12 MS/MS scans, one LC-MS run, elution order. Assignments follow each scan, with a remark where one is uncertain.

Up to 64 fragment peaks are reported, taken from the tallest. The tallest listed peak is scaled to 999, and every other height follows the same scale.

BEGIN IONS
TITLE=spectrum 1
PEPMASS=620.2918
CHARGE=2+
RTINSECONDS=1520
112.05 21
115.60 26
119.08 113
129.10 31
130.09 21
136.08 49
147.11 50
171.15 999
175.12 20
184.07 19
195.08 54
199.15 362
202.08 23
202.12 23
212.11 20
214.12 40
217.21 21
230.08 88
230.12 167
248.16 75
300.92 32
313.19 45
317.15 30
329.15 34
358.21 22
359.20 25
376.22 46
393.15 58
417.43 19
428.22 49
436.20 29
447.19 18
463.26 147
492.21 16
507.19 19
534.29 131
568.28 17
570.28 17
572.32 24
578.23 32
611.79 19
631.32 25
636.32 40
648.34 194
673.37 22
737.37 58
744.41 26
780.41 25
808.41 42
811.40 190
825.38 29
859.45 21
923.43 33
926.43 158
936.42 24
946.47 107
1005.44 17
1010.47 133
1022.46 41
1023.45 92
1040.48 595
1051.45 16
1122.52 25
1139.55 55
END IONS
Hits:
#1 TQSDATSLNM[Oxidation]R	probable, 90%
Precursor error: +10.4 ppm | Stretches of unproven order: T1-Q2, S7-L8, N9-M10
Marked peaks: {"175.12": "y1", "202.12": "a2", "212.11": "b2-H2O", "230.12": "b2", "317.15": "b3", "436.20": "y3", "572.32": "y5-CH4SO", "636.32": "y5", "673.37": "y6-CH4SO", "737.37": "y6", "744.41": "y7-CH4SO", "808.41": "y7", "923.43": "y8", "946.47": "y9-CH4SO", "1010.47": "y9"}
Likely interfering peptide: VVNDYNASQTK [z=2] - y1 147.11, b2 199.15, y2 248.16, b3 313.19, y3 376.22, b4 428.22, y4 463.26, y5 534.29, y6 648.34, y7 811.40, y8 926.43, y9 1040.48, y10 1139.55

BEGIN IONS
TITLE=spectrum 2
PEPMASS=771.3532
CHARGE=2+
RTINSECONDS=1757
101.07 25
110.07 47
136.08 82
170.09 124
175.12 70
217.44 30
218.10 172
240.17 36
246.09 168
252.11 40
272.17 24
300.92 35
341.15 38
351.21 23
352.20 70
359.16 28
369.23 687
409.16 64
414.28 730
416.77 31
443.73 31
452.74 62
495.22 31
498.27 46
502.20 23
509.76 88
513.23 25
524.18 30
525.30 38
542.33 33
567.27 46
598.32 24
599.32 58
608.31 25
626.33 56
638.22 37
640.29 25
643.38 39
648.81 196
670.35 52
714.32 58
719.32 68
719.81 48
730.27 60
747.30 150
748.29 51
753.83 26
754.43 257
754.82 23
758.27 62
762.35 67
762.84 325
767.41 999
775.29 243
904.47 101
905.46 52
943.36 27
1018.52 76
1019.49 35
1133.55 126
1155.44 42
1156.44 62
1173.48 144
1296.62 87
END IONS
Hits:
#1 NMYDNHPATEPPR	secure, 99%
Precursor error: +12.3 ppm | Stretches of unproven order: P7-A8
Marked peaks: {"110.07": "imm H", "136.08": "imm Y", "175.12": "y1", "218.10": "a2", "246.09": "b2", "252.11": "NH internal", "272.17": "y2", "352.20": "y3-NH3", "369.23": "y3", "409.16": "b3", "443.73": "y8-H2O 2+", "452.74": "y8 2+", "498.27": "y4", "509.76": "y9 2+", "524.18": "b4", "599.32": "y5", "638.22": "b5", "640.29": "y11-NH3 2+", "648.81": "y11 2+", "714.32": "y12 2+", "747.30": "a6", "758.27": "b6-NH3", "762.35": "prec-H2O 2+", "762.84": "prec-NH3 2+", "767.41": "y7", "775.29": "b6", "904.47": "y8", "1018.52": "y9", "1133.55": "y10", "1156.44": "b10-NH3", "1173.48": "b10", "1296.62": "y11"}

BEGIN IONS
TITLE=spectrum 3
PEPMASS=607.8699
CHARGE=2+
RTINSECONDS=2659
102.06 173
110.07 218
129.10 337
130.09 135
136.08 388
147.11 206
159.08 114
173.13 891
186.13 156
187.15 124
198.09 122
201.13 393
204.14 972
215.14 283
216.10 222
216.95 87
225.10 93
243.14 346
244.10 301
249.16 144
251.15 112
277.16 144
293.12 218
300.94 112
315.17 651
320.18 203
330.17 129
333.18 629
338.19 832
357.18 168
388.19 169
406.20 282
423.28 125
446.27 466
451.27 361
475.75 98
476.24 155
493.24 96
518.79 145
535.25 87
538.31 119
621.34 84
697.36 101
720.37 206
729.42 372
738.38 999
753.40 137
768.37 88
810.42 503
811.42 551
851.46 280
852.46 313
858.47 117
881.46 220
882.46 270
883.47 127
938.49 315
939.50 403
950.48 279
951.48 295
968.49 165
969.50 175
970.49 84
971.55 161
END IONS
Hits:
#1 TLMLIKPDGVK	uncertain, 45%
Marked peaks: {"130.09": "y1-NH3", "147.11": "y1", "187.15": "a2", "215.14": "b2"}

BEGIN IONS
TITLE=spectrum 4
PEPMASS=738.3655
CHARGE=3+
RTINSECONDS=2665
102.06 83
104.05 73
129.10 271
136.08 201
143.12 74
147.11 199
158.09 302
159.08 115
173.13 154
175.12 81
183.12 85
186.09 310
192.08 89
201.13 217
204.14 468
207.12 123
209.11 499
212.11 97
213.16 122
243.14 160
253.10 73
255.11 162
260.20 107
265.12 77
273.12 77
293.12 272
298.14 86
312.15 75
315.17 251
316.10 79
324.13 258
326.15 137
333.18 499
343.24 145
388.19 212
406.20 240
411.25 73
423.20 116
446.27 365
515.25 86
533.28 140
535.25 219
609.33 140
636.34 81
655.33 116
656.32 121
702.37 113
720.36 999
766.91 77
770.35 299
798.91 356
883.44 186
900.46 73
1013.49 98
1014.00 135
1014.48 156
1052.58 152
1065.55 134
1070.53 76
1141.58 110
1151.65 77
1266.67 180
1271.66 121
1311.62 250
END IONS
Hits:
#1 LSETGEPNNPTDFM[Oxidation]IHAPVK	probable, 90%
Precursor error: +12.5 ppm | Stretches of unproven order: L1-S2, E3-E6, P7-N9, P10-A17, P18-V19
Marked peaks: {"102.06": "imm E", "104.05": "imm M", "129.10": "y1-H2O", "147.11": "y1", "173.13": "a2", "183.12": "b2-H2O", "201.13": "b2", "343.24": "y3", "636.34": "y11 2+", "766.91": "y14-CH4SO 2+", "798.91": "y14 2+", "1271.66": "y11"}
Likely interfering peptide: AHDVTDAASYAILK [z=2] - b2 209.11, y2 260.20, b3 324.13, b4 423.20, y10 1052.58, y11 1151.65, y12 1266.67

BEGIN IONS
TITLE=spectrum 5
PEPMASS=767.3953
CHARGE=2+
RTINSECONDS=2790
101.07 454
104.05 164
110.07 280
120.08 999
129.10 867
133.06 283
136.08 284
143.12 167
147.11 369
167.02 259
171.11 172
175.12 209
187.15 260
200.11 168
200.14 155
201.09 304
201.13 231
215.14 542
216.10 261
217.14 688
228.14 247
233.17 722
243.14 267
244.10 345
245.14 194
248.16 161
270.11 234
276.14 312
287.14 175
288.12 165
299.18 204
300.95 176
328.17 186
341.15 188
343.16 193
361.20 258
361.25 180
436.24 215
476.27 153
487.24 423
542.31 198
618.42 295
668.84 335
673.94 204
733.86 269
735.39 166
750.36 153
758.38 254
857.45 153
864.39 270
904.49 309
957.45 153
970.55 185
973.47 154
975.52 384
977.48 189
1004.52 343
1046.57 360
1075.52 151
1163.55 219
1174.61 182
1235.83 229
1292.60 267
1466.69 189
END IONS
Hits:
#1 KLEWINNQWM[Oxidation]R	probable, 90%
Precursor error: +13.2 ppm | Stretches of unproven order: K1-L2, N6-M10
Marked peaks: {"101.07": "imm Q", "104.05": "imm M", "175.12": "y1", "735.39": "prec-CH4SO 2+", "758.38": "prec-H2O 2+", "864.39": "y6", "977.48": "y7", "1163.55": "y8", "1292.60": "y9"}

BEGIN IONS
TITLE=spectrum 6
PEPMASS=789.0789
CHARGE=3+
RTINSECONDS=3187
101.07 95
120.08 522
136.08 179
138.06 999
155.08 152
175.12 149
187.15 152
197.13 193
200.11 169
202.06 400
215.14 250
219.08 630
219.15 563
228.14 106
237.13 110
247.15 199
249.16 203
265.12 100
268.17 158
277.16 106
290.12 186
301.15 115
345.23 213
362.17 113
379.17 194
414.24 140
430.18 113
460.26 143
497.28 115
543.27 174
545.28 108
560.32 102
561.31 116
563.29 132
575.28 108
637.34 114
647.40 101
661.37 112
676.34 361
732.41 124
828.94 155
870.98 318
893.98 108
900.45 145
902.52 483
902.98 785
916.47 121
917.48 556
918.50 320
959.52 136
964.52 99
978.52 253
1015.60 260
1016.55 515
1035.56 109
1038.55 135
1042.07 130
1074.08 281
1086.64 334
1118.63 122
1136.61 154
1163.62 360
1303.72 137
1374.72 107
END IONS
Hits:
#1 AM[Oxidation]AGTIPSFVTHTATTDVLIM[Oxidation]R	probable, 90%
Precursor error: +14.0 ppm | Stretches of unproven order: A1-M2, G4-T5, P7-V10, T15-D17, V18-M21
Marked peaks: {"120.08": "imm F", "155.08": "b2-CH4SO", "175.12": "y1", "219.08": "b2", "290.12": "b3", "497.28": "b6-CH4SO", "543.27": "b6-H2O", "637.34": "y11 2+", "647.40": "y5", "870.98": "y16-CH4SO 2+", "893.98": "y16-H2O 2+", "900.45": "b18-H2O 2+", "902.98": "y16 2+", "959.52": "y17 2+", "964.52": "y8", "1035.56": "y9", "1038.55": "y19 2+", "1042.07": "y20-CH4SO 2+", "1074.08": "y20 2+", "1136.61": "y10", "1374.72": "y12"}
Likely interfering peptide: TYNIAILGATGAVGTR [z=2] - b2 265.12, b3 379.17, y6 560.32, b5 563.29, y7 661.37, y8 732.41, y10 902.52, y11 1015.60, y12 1086.64

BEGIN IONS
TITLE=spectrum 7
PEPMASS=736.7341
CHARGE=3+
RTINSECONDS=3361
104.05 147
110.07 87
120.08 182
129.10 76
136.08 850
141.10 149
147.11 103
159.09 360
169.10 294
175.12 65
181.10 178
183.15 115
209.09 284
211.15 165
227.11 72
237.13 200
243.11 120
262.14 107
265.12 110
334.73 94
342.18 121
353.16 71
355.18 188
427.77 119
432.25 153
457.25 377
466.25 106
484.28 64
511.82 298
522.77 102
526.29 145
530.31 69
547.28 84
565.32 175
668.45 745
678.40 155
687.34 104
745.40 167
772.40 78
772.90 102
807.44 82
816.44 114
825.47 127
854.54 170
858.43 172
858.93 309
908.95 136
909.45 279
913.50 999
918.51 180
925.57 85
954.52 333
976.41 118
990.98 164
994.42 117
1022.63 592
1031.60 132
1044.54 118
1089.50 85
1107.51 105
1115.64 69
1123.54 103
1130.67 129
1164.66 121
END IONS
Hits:
#1 TNHIVLFEPLMPANTGNIAR	secure, 99%
Precursor error: +12.8 ppm | Stretches of unproven order: T1-H3, N14-T15, G16-A19
Marked peaks: {"104.05": "imm M", "110.07": "imm H", "120.08": "imm F", "175.12": "y1", "353.16": "b3", "457.25": "y9 2+", "466.25": "b4", "522.77": "y10 2+", "526.29": "b9 2+", "530.31": "y5", "565.32": "b5", "678.40": "b6", "745.40": "y7", "816.44": "y8", "825.47": "b7", "913.50": "y9", "954.52": "b8", "1044.54": "y10", "1164.66": "b10"}
Likely interfering peptide: ANGVVIGGASIWLSK [z=2] - y1 147.11, b3 243.11, b4 342.18, y9 918.51, y10 1031.60, y11 1130.67

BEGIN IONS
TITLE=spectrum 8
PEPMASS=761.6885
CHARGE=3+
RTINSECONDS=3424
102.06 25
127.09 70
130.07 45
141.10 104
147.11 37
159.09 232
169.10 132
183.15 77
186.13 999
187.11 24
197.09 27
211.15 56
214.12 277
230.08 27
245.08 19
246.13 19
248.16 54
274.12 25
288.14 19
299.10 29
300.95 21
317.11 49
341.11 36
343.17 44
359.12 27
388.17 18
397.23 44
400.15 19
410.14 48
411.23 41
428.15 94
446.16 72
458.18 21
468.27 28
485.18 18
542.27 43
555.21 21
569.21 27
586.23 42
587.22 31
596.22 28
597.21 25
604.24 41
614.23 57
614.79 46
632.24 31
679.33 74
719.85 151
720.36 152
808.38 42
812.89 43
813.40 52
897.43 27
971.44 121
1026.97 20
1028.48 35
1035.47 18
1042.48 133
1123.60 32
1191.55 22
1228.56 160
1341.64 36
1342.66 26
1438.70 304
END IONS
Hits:
#1 NVEDNSWPIWAYEHMYTK	secure, 99%
Precursor error: +14.6 ppm | Stretches of unproven order: N1-V2, D4-S6
Marked peaks: {"102.06": "imm E", "147.11": "y1", "159.09": "imm W", "183.15": "PI-CO internal", "186.13": "a2", "197.09": "b2-NH3", "211.15": "PI internal", "214.12": "b2", "230.08": "DN internal", "245.08": "ED internal", "246.13": "SW-CO internal", "248.16": "y2", "274.12": "SW internal", "299.10": "DNS-H2O internal", "317.11": "DNS internal", "341.11": "EDN-H2O internal", "343.17": "b3", "359.12": "EDN internal", "388.17": "NSW internal", "397.23": "WPI internal", "411.23": "y3", "446.16": "EDNS internal", "468.27": "PIWA internal", "542.27": "y4", "555.21": "b5-NH3", "614.79": "y9 2+", "679.33": "y5", "719.85": "y11 2+", "720.36": "y11 2+ 13C", "808.38": "y6", "812.89": "y12 2+", "813.40": "y12 2+ 13C", "971.44": "y7", "1026.97": "y16-NH3 2+", "1035.47": "y16 2+", "1042.48": "y8", "1228.56": "y9", "1341.64": "y10", "1438.70": "y11"}

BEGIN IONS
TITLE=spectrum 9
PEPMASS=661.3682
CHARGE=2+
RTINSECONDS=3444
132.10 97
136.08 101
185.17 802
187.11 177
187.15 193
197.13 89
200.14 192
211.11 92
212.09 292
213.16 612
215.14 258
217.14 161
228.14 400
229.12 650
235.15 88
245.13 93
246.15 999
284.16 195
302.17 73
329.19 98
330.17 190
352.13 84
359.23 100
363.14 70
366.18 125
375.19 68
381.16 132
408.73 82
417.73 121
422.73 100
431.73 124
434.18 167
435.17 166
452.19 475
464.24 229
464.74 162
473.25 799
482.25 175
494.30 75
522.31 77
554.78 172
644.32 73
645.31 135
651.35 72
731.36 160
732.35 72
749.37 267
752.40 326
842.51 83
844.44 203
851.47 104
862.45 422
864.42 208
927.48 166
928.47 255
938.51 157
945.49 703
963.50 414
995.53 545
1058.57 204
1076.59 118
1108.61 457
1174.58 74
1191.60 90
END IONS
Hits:
#1 QDHAPISLTINL	secure, 99%
Precursor error: +13.7 ppm | Taxon: Leuconostoc gasicomitatum | Stretches of unproven order: Q1-H3, P5-S7
Marked peaks: {"132.10": "y1", "187.15": "LT-CO internal", "197.13": "LT-H2O internal", "215.14": "LT internal", "228.14": "y2-H2O", "229.12": "y2-NH3", "246.15": "y2", "284.16": "SLT-H2O internal", "302.17": "SLT internal", "329.19": "TIN internal", "359.23": "y3", "363.14": "b3-H2O", "366.18": "b7-H2O 2+", "375.19": "b7 2+", "381.16": "b3", "422.73": "b8-H2O 2+", "431.73": "b8 2+", "434.18": "b4-H2O", "435.17": "b4-NH3", "452.19": "b4", "473.25": "b9-H2O 2+", "482.25": "b9 2+", "644.32": "b6-H2O", "645.31": "b6-NH3", "731.36": "b7-H2O", "732.35": "b7-NH3", "749.37": "b7", "844.44": "b8-H2O", "862.45": "b8", "945.49": "b9-H2O", "963.50": "b9", "1058.57": "b10-H2O", "1076.59": "b10"}
Likely interfering peptide: LVIGSVTEFVTR [z=2] - b2 213.16, y4 522.31, y5 651.35, y6 752.40, y8 938.51, y9 995.53, y10 1108.61

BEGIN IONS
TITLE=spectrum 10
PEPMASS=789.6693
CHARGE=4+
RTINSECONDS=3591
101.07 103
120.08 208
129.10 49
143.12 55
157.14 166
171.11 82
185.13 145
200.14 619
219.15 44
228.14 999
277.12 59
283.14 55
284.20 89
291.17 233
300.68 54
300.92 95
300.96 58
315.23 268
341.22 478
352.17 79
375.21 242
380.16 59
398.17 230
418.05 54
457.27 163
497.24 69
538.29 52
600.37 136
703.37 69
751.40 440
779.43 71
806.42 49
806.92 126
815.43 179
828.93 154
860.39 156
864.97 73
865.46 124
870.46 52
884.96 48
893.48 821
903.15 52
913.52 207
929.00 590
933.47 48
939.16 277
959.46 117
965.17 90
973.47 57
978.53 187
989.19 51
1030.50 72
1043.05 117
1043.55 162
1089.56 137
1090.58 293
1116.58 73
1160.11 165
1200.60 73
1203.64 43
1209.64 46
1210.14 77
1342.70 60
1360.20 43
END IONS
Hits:
#1 NIIPGGADVSFEVAGVQPTFEQAIDATRPR	probable, 90%
Precursor error: +13.7 ppm | Stretches of unproven order: N1-I2, P4-D8, P18-D25, A26-R30
Marked peaks: {"101.07": "imm Q", "120.08": "imm F", "143.12": "VA-CO internal", "157.14": "AI-CO internal", "171.11": "VA internal", "185.13": "AI internal", "200.14": "a2", "228.14": "b2", "277.12": "FE internal", "283.14": "PGGA internal", "300.68": "y5 2+", "341.22": "b3", "398.17": "PGGAD internal", "497.24": "PGGADV internal", "600.37": "y5", "751.40": "y13 2+", "806.42": "y14-H2O 2+", "806.92": "y14-NH3 2+", "815.43": "y14 2+", "864.97": "y15 2+", "865.46": "y15 2+ 13C", "884.96": "y16-NH3 2+", "893.48": "y16 2+", "929.00": "y17 2+", "939.16": "y27 3+", "978.53": "y18 2+", "1043.05": "y19 2+", "1043.55": "y19 2+ 13C", "1116.58": "y20 2+", "1160.11": "y21 2+", "1200.60": "b12", "1209.64": "y22 2+", "1210.14": "y22 2+ 13C"}

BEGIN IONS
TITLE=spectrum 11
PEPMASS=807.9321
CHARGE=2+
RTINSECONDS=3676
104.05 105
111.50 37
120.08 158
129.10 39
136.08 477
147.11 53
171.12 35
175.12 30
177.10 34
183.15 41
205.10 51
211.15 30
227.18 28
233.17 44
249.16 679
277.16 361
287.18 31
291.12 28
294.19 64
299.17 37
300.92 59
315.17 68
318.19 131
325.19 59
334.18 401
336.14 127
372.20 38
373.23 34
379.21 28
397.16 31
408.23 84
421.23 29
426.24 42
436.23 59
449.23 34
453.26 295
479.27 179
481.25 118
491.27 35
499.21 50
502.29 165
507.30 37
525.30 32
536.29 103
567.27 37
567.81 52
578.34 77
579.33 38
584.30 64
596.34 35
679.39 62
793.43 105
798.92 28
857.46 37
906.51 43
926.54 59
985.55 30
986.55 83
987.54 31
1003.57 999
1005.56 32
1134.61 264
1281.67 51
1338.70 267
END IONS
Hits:
#1 YLGFMPLNTVANFK	secure, 99%
Precursor error: +13.7 ppm | Stretches of unproven order: Y1-L2, A11-N12
Marked peaks: {"104.05": "imm M", "120.08": "imm F", "129.10": "y1-H2O", "136.08": "imm Y", "147.11": "y1", "171.12": "LG internal", "177.10": "GF-CO internal", "183.15": "PL-CO internal", "205.10": "GF internal", "211.15": "PL internal", "249.16": "a2", "277.16": "b2", "294.19": "y2", "318.19": "LGF internal", "325.19": "PLN internal", "334.18": "b3", "336.14": "GFM internal", "426.24": "PLNT internal", "449.23": "LGFM internal", "453.26": "a4", "479.27": "y4", "481.25": "b4", "502.29": "y9 2+", "567.81": "y10 2+", "578.34": "y5", "596.34": "PLNTVA internal", "679.39": "y6", "793.43": "y7", "798.92": "prec-H2O 2+", "906.51": "y8", "986.55": "y9-NH3", "1003.57": "y9", "1134.61": "y10", "1338.70": "y12"}

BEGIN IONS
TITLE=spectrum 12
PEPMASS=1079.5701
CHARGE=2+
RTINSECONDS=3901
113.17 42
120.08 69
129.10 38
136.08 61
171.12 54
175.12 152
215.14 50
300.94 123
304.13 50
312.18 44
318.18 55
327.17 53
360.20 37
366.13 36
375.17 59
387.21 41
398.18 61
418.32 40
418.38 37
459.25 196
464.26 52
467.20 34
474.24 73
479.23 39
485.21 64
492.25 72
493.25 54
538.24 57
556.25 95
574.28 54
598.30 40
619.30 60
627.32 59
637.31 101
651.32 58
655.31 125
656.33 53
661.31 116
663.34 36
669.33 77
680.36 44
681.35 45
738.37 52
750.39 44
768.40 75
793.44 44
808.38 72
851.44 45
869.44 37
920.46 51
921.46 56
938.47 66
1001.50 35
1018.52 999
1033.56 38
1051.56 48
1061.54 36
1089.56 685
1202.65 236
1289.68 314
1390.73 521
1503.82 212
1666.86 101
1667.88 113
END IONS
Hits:
#1 VASSFYITSLAPLFSDFHR	secure, 99%
Precursor error: +16.7 ppm | Taxon: Leuconostoc gasicomitatum | Stretches of unproven order: V1-A2, S3-F5
Marked peaks: {"120.08": "imm F", "136.08": "imm Y", "171.12": "b2", "175.12": "y1", "215.14": "IT internal", "312.18": "y2", "327.17": "b4-H2O", "398.18": "SFY internal", "459.25": "y3", "464.26": "a5", "474.24": "b5-H2O", "485.21": "SSFY internal", "492.25": "b5", "574.28": "y4", "627.32": "a6", "637.31": "b6-H2O", "655.31": "b6", "661.31": "y5", "750.39": "b7-H2O", "768.40": "b7", "808.38": "y6", "851.44": "b8-H2O", "869.44": "b8", "921.46": "y7", "938.47": "b9-H2O", "1001.50": "y8-NH3", "1018.52": "y8", "1051.56": "b10-H2O", "1089.56": "y9", "1202.65": "y10", "1289.68": "y11", "1390.73": "y12", "1503.82": "y13", "1666.86": "y14", "1667.88": "y14 13C"}

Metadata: Conditions of this sample: material: bacterial cells; medium: meat simulation medium; time: exponential growth phase. The digestion used trypsin. Recorded with HCD fragmentation (instrument: Q Exactive HF-X).